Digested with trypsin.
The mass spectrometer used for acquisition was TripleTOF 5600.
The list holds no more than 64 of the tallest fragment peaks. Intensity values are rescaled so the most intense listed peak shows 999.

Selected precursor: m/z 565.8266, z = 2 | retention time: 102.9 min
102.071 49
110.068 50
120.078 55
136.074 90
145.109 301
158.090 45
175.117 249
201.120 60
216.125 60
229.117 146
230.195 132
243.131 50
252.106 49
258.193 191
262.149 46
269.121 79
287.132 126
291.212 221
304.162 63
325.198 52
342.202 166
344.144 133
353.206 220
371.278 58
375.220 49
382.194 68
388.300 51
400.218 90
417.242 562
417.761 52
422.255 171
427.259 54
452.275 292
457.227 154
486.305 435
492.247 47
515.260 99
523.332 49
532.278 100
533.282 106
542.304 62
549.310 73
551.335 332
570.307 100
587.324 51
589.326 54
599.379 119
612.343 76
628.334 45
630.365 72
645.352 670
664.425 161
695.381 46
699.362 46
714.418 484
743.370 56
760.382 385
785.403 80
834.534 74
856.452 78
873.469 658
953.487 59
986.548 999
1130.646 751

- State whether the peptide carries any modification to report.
  Yes. What should be reported: an iTRAQ 4-plex tag on the N-terminus.

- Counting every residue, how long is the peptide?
  Length: 8 residues.

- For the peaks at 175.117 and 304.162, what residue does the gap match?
  Subtraction gives 129.045, which matches the residue mass of glutamate (E) (129.043).

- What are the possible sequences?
  [iTRAQ4plex]-LLDLDIER
Chance of being right: 99%

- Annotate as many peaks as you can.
  y1	175.117
y2	304.162
y3	417.242
y4	532.278
y5	645.352
y6	760.382
y7	873.469
b1	258.193
b2	371.278
b3	486.305
b4	599.379
b5	714.418
y1-17	158.090
y2-17	287.132
y3-17	400.218
y5-17	628.334
y6-17	743.370
y7-17	856.452
a1	230.195
prec	1130.646
int LD	229.117
int LDL	342.202
int DLD	344.144
int LDLD	457.227
cleaved tag	145.109
Further peaks fit a co-eluting peptide: [iTRAQ4plex]-AHVVILGAGTGGMPAAYEMK[iTRAQ4plex]/4 at m/z 566.06, with y1 291.212, b2 353.206, y2 422.255, b3 452.275, b5 664.425, y5 785.403, b7 834.534, y7 953.487